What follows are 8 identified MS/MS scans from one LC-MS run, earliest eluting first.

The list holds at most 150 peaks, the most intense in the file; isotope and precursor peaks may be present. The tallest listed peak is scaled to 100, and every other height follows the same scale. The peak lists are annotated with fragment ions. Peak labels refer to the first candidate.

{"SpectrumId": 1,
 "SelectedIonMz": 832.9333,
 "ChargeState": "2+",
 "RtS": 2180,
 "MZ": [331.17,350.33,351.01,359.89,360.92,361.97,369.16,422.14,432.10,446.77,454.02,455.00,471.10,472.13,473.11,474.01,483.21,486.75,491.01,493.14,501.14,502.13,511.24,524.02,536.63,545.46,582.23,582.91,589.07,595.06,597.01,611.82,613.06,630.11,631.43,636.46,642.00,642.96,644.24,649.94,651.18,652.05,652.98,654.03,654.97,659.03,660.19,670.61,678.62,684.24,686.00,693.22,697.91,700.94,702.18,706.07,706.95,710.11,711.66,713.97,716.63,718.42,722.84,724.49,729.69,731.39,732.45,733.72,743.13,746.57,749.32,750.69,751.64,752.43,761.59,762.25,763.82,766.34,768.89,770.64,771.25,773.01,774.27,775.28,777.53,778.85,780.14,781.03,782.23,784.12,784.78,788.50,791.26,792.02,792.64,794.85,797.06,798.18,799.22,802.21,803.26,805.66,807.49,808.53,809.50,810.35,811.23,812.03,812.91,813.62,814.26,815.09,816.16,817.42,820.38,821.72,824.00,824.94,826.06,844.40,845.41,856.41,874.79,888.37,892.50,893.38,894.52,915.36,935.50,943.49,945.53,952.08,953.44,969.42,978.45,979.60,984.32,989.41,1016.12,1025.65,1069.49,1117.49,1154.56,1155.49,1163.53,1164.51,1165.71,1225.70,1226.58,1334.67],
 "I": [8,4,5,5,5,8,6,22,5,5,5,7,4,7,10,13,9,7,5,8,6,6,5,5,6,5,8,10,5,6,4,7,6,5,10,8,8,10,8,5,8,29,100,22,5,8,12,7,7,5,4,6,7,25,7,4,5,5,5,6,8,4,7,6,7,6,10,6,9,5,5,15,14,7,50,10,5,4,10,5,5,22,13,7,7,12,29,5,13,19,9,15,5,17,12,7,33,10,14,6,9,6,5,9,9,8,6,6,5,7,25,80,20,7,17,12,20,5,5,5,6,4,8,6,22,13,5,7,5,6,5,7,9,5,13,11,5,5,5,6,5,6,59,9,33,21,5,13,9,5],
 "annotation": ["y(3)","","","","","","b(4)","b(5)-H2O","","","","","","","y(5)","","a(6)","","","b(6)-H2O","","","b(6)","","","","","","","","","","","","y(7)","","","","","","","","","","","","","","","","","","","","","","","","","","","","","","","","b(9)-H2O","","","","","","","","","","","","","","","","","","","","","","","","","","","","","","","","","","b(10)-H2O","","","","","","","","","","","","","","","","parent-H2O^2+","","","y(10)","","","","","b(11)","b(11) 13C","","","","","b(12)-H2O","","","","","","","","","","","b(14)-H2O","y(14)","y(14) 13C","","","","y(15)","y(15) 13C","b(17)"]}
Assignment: EPAAAAPAAAAAATGAAPSK (prob. 0.99)
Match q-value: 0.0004

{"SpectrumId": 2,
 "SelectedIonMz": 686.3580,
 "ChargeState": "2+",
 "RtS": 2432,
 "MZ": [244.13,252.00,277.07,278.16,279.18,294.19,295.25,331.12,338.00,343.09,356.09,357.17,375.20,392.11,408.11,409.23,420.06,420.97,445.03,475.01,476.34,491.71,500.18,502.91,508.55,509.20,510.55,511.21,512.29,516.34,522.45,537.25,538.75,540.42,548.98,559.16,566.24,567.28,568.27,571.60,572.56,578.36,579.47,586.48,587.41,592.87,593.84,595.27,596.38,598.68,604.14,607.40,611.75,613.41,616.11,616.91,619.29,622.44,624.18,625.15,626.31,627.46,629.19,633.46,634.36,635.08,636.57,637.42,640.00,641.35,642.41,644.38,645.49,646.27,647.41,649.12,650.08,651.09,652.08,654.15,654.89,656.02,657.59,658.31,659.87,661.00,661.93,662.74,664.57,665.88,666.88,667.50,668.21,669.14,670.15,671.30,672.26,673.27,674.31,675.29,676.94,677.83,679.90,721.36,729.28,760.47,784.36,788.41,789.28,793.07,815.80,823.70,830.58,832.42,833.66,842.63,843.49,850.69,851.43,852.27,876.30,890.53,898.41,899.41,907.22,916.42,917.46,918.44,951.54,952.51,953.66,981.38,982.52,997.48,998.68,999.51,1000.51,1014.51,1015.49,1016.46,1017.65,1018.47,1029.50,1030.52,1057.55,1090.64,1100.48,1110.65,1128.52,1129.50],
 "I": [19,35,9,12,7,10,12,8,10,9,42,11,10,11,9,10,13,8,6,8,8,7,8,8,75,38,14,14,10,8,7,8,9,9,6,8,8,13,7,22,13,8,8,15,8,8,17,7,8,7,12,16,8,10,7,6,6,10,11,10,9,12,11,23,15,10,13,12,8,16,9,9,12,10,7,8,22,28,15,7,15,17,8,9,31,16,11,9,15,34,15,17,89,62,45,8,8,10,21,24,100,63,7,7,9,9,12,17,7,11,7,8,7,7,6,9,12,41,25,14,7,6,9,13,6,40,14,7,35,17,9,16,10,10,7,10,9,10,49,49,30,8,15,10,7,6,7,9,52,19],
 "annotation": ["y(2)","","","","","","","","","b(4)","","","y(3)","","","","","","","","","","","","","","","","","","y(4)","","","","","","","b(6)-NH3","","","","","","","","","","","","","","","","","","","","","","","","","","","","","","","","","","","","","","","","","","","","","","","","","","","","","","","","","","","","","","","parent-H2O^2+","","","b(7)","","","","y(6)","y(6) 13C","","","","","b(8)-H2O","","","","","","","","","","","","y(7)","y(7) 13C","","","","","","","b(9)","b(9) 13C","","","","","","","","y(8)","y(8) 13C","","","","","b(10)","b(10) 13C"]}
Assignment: ASALIQHEFMPK (prob. 0.99)
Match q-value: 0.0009

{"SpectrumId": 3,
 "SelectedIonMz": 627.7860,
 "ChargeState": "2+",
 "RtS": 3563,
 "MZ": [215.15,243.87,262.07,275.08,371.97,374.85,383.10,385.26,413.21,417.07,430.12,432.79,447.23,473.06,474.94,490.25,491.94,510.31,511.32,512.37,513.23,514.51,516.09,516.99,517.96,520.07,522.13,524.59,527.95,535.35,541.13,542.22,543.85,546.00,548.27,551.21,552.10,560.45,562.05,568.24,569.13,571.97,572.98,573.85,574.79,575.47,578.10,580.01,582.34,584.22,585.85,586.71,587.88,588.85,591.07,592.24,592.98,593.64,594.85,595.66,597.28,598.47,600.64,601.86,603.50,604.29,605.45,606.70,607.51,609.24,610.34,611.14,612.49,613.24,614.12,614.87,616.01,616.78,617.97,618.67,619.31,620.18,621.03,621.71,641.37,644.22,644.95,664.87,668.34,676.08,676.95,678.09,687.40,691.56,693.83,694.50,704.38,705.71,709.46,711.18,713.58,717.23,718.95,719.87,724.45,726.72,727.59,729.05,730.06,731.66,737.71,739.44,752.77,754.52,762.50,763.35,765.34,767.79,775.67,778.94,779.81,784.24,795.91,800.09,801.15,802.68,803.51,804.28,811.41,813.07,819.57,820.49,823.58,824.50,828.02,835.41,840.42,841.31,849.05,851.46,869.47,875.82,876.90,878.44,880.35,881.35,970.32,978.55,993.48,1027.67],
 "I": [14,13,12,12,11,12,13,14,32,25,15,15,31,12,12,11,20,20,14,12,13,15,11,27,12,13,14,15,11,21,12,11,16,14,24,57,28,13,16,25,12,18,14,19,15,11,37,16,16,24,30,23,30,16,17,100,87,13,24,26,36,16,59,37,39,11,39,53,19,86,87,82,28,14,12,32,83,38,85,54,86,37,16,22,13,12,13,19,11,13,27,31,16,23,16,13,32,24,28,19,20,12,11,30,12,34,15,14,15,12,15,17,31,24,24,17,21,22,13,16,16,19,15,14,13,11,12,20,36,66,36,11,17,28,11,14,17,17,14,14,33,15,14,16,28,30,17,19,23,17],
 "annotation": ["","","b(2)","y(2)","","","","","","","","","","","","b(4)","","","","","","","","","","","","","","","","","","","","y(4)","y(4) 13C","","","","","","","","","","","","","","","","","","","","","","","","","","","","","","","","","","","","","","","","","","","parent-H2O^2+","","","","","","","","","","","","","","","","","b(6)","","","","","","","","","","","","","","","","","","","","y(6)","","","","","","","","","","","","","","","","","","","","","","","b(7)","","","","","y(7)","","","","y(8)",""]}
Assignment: M[Oxidation]NLDDVFEQK (prob. 0.90)
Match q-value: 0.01

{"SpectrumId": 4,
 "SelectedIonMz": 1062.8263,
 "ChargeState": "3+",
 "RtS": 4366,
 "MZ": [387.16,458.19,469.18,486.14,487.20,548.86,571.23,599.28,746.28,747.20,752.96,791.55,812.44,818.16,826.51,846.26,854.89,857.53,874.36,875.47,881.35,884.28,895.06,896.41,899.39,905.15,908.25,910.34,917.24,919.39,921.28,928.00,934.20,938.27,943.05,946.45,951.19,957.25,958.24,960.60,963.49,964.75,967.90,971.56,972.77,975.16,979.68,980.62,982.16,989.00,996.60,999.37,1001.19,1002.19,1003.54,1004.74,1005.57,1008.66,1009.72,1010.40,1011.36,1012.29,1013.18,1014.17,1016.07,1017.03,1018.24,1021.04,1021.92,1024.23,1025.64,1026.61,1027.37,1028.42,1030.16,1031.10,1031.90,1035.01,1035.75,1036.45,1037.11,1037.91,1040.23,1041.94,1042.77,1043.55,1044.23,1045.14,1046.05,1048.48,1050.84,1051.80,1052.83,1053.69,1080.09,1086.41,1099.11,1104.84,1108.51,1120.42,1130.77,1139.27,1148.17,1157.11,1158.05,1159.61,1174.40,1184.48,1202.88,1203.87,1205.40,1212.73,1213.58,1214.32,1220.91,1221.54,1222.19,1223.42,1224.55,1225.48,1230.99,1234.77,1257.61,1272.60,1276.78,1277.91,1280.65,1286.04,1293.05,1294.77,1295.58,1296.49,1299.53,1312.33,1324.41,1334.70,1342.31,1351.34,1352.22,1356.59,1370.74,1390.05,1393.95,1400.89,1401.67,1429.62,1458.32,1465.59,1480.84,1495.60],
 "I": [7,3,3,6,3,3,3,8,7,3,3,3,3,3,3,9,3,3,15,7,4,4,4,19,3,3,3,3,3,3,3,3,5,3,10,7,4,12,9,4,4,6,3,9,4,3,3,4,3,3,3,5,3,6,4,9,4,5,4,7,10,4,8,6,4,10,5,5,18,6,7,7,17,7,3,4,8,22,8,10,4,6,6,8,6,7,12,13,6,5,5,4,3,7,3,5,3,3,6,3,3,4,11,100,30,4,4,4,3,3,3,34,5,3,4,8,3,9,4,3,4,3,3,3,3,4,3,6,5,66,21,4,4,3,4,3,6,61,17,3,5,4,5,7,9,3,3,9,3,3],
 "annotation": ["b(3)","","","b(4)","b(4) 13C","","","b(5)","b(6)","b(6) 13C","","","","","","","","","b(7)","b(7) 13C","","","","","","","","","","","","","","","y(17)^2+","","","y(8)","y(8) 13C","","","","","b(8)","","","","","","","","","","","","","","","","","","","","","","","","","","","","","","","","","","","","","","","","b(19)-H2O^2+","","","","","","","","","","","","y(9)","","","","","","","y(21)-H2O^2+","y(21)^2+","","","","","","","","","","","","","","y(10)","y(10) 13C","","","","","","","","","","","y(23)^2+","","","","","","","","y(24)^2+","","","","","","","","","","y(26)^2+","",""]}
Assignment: C[Carbamidomethyl]PEVLFQPSMIGMESSGIHETTYNSIMK (prob. 0.90)
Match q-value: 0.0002

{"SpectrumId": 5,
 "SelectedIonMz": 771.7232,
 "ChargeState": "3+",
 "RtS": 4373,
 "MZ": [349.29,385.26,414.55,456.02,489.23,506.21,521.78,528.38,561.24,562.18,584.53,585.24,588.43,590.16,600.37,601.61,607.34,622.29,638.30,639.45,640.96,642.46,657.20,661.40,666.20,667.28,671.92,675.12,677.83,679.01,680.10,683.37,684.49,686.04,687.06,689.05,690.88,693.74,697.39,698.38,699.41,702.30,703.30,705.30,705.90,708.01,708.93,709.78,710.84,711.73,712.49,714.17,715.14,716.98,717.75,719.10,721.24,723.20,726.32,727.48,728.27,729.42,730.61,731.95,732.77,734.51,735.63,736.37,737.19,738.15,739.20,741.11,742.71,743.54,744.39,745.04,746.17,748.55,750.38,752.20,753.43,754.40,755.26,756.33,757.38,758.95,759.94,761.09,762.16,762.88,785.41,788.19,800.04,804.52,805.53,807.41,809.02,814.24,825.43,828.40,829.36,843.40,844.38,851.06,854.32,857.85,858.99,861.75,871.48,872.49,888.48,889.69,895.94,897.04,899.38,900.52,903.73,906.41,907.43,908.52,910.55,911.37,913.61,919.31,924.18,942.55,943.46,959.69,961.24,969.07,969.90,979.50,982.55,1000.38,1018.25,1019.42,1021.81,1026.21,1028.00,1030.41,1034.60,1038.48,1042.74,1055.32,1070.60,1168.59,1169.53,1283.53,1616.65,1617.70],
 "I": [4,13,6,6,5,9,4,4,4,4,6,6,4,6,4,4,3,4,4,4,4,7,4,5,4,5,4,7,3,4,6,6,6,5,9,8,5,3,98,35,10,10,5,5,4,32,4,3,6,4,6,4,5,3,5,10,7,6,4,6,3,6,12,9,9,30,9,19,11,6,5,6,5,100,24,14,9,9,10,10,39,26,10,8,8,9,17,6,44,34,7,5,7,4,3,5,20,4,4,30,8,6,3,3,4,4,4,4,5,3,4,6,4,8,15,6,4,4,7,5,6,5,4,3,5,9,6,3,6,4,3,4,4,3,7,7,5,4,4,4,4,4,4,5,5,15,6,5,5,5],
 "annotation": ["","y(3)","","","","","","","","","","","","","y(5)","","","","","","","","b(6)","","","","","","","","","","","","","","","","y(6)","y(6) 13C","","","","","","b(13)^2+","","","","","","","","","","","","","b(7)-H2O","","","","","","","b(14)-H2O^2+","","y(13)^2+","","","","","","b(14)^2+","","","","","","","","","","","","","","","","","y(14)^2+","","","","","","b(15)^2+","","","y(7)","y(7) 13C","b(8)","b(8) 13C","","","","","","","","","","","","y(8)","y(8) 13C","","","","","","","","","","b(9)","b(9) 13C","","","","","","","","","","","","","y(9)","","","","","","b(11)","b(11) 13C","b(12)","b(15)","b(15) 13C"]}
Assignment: ETSPQNSVVIIDMAMPSQPLR (prob. 0.99)
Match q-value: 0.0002

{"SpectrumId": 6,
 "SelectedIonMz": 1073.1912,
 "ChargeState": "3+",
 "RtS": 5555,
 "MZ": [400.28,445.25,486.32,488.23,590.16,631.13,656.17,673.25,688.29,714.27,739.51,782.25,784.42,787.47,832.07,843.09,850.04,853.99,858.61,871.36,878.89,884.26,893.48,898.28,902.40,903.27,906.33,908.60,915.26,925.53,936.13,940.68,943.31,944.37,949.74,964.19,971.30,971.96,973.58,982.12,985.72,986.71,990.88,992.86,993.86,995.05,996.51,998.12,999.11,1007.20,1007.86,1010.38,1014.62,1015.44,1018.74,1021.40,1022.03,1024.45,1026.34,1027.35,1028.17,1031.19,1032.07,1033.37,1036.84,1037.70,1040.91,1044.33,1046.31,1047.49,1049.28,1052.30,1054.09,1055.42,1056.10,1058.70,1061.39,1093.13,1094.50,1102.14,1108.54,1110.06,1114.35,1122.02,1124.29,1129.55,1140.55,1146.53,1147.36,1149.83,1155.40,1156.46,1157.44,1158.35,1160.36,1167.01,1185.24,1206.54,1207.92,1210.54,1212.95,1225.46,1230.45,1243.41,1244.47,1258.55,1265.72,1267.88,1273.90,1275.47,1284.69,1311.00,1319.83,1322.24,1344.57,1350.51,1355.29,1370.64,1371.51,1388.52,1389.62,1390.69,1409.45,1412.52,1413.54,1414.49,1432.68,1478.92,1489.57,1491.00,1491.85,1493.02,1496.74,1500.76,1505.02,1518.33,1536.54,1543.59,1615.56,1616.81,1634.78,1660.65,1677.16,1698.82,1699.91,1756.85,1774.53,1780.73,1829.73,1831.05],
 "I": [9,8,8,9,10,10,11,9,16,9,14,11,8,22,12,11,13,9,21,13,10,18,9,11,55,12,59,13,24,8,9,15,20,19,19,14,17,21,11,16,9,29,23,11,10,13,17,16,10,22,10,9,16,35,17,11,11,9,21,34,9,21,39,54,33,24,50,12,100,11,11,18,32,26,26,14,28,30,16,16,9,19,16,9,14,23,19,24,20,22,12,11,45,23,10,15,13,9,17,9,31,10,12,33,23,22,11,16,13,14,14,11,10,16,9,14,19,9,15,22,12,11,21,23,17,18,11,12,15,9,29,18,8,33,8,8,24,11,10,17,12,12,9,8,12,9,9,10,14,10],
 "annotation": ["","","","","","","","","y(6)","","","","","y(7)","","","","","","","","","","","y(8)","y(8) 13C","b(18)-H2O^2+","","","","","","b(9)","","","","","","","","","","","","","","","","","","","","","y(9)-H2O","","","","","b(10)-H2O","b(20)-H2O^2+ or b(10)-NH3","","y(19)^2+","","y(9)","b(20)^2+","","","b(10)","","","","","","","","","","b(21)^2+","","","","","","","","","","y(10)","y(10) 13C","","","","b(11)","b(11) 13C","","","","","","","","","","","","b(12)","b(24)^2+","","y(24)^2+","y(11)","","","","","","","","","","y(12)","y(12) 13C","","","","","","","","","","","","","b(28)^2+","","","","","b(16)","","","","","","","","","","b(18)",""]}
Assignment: MLQSPDGDVTITNDGATILELMDVDNQIAK (prob. 0.90)
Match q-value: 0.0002

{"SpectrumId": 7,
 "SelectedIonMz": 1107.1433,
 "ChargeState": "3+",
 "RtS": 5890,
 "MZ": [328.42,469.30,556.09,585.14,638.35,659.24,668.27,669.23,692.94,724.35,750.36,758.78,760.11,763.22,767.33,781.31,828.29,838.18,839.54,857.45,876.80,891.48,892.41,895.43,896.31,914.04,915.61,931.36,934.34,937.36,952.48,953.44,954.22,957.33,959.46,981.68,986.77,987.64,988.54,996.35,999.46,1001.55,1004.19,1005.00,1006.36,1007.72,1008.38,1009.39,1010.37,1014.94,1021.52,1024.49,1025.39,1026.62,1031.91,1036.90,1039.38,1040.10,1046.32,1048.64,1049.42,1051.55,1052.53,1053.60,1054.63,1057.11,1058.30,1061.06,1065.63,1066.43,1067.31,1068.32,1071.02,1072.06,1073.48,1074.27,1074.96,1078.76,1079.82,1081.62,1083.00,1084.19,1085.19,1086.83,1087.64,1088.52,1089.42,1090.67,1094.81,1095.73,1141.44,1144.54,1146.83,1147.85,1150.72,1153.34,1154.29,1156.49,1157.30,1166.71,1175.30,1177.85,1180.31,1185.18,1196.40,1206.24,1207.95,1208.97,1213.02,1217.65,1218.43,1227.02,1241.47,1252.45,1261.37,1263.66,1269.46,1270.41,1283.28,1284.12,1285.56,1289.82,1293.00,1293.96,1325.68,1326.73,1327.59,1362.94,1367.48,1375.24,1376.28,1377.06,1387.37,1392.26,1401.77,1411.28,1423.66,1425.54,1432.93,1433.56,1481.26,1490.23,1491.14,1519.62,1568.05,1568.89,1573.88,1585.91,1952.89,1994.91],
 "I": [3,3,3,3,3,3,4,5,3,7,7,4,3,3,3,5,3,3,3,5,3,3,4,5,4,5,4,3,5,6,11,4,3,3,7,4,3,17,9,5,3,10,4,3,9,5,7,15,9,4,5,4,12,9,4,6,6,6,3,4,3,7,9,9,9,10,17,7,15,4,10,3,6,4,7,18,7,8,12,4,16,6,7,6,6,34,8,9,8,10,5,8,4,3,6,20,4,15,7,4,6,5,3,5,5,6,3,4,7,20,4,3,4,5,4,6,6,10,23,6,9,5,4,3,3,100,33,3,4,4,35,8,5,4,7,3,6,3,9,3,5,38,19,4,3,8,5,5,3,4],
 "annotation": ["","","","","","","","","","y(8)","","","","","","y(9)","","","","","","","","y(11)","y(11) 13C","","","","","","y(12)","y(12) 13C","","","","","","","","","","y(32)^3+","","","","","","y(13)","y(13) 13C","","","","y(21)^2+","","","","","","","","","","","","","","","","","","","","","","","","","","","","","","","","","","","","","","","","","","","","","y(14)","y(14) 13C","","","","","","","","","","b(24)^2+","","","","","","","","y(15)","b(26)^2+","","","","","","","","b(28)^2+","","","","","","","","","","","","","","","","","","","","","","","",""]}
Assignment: EGMGGSGGADMHSPFDIFEQLFGGGGGGFGGGSSR (prob. 0.90)
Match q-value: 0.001

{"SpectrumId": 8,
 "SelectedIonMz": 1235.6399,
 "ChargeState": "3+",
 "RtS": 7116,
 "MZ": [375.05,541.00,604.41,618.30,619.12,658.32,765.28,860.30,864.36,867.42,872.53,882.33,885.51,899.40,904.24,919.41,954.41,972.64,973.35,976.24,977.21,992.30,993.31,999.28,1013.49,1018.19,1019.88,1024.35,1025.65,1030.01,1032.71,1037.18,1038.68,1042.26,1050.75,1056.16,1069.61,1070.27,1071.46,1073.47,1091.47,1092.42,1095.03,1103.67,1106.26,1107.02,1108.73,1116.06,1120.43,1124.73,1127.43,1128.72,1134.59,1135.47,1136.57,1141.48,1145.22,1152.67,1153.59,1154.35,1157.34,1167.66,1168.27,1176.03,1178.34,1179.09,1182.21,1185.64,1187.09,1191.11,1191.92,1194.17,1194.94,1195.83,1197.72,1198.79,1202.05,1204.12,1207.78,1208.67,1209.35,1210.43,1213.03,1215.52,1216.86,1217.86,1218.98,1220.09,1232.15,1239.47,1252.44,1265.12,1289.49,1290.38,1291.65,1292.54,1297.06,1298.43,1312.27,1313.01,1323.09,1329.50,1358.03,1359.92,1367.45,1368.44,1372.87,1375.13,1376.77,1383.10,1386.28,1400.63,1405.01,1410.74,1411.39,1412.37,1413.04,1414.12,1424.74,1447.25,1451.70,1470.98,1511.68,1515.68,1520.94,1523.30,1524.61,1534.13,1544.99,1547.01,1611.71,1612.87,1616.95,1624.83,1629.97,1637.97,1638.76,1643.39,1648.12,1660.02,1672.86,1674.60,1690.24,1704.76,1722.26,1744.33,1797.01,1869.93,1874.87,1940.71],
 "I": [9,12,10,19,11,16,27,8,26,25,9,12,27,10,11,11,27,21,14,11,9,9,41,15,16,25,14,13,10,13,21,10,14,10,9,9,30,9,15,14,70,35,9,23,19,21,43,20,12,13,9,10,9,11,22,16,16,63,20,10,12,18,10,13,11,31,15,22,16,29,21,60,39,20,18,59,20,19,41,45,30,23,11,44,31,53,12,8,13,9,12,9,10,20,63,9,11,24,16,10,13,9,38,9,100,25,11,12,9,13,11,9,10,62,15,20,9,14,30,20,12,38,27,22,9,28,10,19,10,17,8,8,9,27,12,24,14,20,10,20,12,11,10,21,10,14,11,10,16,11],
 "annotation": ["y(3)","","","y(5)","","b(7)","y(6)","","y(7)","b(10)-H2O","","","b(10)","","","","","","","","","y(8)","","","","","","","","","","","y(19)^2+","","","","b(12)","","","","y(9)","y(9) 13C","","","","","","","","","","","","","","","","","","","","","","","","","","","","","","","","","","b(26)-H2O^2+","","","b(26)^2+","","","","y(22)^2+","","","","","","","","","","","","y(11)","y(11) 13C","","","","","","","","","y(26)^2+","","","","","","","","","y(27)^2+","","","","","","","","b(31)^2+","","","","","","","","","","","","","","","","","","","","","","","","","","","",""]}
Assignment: TGSVTIVGAVSPPGGDFSDPVTSATLSIVQVFWGLDK (prob. 0.90)
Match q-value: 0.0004

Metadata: Protease: trypsin. Fragmented by CID. Fragment tolerance: 0.5 m/z.